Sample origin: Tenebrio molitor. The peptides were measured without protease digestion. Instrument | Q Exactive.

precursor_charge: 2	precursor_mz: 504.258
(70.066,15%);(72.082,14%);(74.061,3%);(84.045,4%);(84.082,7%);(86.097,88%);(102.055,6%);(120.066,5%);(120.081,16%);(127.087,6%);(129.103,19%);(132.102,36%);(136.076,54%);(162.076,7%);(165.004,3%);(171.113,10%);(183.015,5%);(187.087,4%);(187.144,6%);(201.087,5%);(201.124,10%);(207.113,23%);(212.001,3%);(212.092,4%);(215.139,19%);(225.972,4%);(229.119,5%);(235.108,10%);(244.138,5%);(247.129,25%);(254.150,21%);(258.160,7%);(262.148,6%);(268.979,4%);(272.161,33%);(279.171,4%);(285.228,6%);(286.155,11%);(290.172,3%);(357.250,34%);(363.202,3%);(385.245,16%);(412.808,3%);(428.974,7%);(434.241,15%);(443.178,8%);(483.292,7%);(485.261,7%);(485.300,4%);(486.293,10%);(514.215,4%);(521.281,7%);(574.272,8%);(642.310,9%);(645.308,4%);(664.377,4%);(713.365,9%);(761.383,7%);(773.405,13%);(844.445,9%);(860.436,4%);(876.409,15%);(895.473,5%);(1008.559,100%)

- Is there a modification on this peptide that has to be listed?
  No modification to report.

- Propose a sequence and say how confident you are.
  YAKAPTEDL
How sure: 99%

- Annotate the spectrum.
    70.066 imm(P)
  74.061 imm(T)
  84.045 imm(E-H2O)
  84.082 imm(K-NH3)
  86.097 imm(L/I)
  102.055 imm(E)
  132.102 y1
  136.076 imm(Y)
  207.113 a2
  229.119 y2-H2O
  235.108 b2
  247.129 y2
  363.202 b3
  434.241 b4
  443.178 internal-PTED
  574.272 y5
  645.308 y6
  761.383 b7
  773.405 y7
  844.445 y8
  876.409 b8

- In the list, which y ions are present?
  y1, y2, y5, y6, y7 and y8.

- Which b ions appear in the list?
  b2, b3, b4, b7 and b8.